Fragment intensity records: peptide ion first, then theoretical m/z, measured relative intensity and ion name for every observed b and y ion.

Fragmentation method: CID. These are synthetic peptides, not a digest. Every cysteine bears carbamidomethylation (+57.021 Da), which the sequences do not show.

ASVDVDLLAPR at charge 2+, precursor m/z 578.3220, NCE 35
[175.119, 40] y1; [272.172, 410] y2; [343.209, 999] y3; [373.172, 50] b4; [456.293, 180] y4; [472.240, 130] b5; [499.287, 120] y9 2+; [542.803, 20] y10 2+
[569.377, 210] y5; [587.267, 20] b6; [684.404, 300] y6; [700.351, 80] b7; [783.472, 90] y7; [813.435, 470] b8; [884.472, 280] b9; [898.499, 170] y8
[997.568, 30] y9

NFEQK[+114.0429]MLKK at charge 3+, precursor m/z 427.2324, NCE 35
[147.113, 80] y1; [260.170, 30] y4 2+; [262.119, 120] b2; [275.208, 50] y2; [381.182, 20] b5 2+; [388.292, 40] y3; [391.161, 40] b3; [445.268, 280] y6 2+
[446.703, 90] b6 2+; [503.245, 50] b7 2+; [509.789, 999] y7 2+; [519.332, 869] y4; [567.292, 420] b8 2+; [583.324, 939] y8 2+; [1005.482, 20] b7

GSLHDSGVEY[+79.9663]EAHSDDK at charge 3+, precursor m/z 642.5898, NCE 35
[258.145, 10] b3; [262.140, 270] y2; [301.132, 20] y5 2+; [327.646, 10] b7 2+; [336.651, 20] y6 2+; [377.167, 20] y3; [395.204, 50] b4; [401.172, 10] y7 2+
[441.701, 30] b9 2+; [464.199, 110] y4; [510.231, 70] b5; [522.687, 60] y8 2+; [563.216, 50] b10 2+; [587.208, 60] y9 2+; [597.263, 90] b6; [601.258, 150] y5
[627.737, 100] b11 2+; [636.743, 200] y10 2+; [654.284, 40] b7; [663.256, 10] b12 2+; [665.253, 70] y11 2+; [672.295, 50] y6; [708.769, 130] y12 2+; [731.785, 130] b13 2+
[753.353, 90] b8; [766.283, 230] y13 2+; [775.301, 40] b14 2+; [801.337, 40] y7; [832.815, 999] b15 2+; [834.812, 210] y14 2+; [882.395, 110] b9; [890.328, 260] b16 2+
[891.354, 70] y15 2+; [934.870, 20] y16 2+; [1044.367, 30] y8; [1125.425, 10] b10; [1173.410, 10] y9; [1254.467, 10] b11; [1325.505, 20] b12

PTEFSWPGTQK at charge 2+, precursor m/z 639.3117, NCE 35
[199.108, 80] b2; [275.171, 20] y2; [328.150, 130] b3; [376.219, 20] y3; [402.206, 20] y7 2+; [433.241, 50] y4; [475.219, 180] b4; [475.740, 40] y8 2+
[530.293, 999] y5; [562.251, 100] b5; [590.785, 20] y10 2+; [716.373, 370] y6; [748.330, 260] b6; [803.405, 519] y7; [845.383, 20] b7; [950.473, 430] y8
[1003.452, 20] b9; [1079.516, 440] y9; [1131.510, 50] b10; [1180.563, 90] y10

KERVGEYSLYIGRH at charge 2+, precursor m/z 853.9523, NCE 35
[414.246, 118] b3; [698.367, 59] b12 2+; [699.378, 235] b6; [725.383, 588] y12 2+; [758.431, 118] y6; [776.418, 999] b13 2+; [789.905, 176] y13 2+; [845.463, 353] y7
[1008.526, 176] y8; [1225.621, 59] b10; [1338.705, 59] b11

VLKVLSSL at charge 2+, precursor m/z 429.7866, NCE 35
[132.102, 30] y1; [213.160, 300] b2; [219.134, 80] y2; [306.166, 280] y3; [341.255, 50] b3; [364.239, 20] b7 2+; [419.250, 30] y4; [440.323, 40] b4
[518.318, 110] y5; [553.407, 420] b5; [640.439, 90] b6; [646.413, 999] y6; [727.471, 120] b7; [759.497, 100] y7

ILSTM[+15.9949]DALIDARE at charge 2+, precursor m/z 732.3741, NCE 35
[227.175, 70] b2; [304.162, 90] y2; [314.207, 40] b3; [358.701, 10] y6 2+; [375.199, 460] y3; [415.255, 50] b4; [451.733, 20] y8 2+; [490.226, 999] y4
[525.250, 70] y9 2+; [562.291, 50] b5; [575.774, 90] y10 2+; [603.310, 669] y5; [619.290, 440] y11 2+; [658.848, 450] b12 2+; [675.832, 150] y12 2+; [677.317, 120] b6
[716.394, 360] y6; [748.355, 130] b7; [787.431, 180] y7; [861.439, 240] b8; [902.458, 310] y8; [974.523, 370] b9; [1049.493, 160] y9; [1089.550, 210] b10
[1150.541, 130] y10; [1160.587, 60] b11; [1237.573, 639] y11

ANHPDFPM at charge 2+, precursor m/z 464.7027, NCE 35
[150.058, 10] y1; [247.111, 809] y2; [323.146, 70] b3; [372.163, 10] y6 2+; [390.177, 879] b7 2+; [394.180, 100] y3; [420.199, 20] b4; [429.184, 20] y7 2+
[535.226, 90] b5; [606.259, 80] y5; [682.294, 999] b6; [743.318, 20] y6; [779.347, 20] b7

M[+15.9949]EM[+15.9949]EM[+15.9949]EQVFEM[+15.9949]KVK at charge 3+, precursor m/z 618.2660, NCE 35
[277.085, 125] b2; [399.215, 125] y6 2+; [424.121, 125] b3; [448.749, 83] y7 2+; [512.778, 125] y8 2+; [521.312, 166] y4; [553.163, 166] b4; [577.300, 250] y9 2+
[650.354, 291] y5; [700.199, 125] b5; [715.339, 250] y11 2+; [788.856, 999] y12 2+; [797.423, 500] y6; [804.308, 83] b12 2+; [829.241, 83] b6; [853.843, 291] b13 2+
[896.491, 166] y7; [957.300, 125] b7; [1056.368, 83] b8

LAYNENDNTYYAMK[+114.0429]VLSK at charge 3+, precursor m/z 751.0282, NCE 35
[234.145, 96] y2; [347.229, 96] y3; [348.192, 77] b3; [410.241, 77] y6 2+; [446.297, 250] y4; [462.235, 58] b4; [527.292, 154] y8 2+; [591.277, 173] b5
[608.823, 58] y9 2+; [659.347, 58] y10 2+; [688.435, 250] y5; [705.320, 38] b6; [773.882, 96] y12 2+; [819.476, 250] y6; [820.347, 192] b7; [830.904, 423] y13 2+
[890.513, 307] y7; [895.425, 557] y14 2+; [903.394, 38] b14 2+; [934.390, 58] b8; [952.446, 999] y15 2+; [1009.470, 58] b16 2+; [1033.978, 596] y16 2+; [1052.986, 38] b17 2+
[1053.576, 288] y8; [1069.497, 384] y17 2+; [1198.501, 134] b10; [1216.639, 58] y9; [1361.564, 38] b11; [1432.602, 38] b12; [1563.642, 19] b13

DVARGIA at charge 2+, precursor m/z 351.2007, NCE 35
[215.103, 350] b2; [260.160, 10] y3; [286.140, 20] b3; [306.677, 170] b6 2+; [416.262, 30] y4; [442.241, 30] b4; [487.299, 999] y5; [612.346, 290] b6

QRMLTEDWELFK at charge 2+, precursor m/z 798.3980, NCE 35
[294.181, 160] y2; [407.265, 200] y3; [416.207, 40] b3; [529.292, 120] b4; [530.748, 40] b8 2+; [536.308, 80] y4; [595.269, 240] b9 2+; [630.339, 40] b5
[651.811, 120] b10 2+; [722.387, 919] y5; [725.345, 120] b11 2+; [734.369, 160] y11 2+; [759.382, 200] b6; [837.414, 120] y6; [874.409, 999] b7; [966.457, 80] y7
[1060.488, 120] b8; [1067.504, 80] y8; [1180.589, 40] y9; [1189.531, 480] b9; [1302.615, 440] b10; [1311.629, 80] y10; [1449.683, 320] b11; [1467.730, 40] y11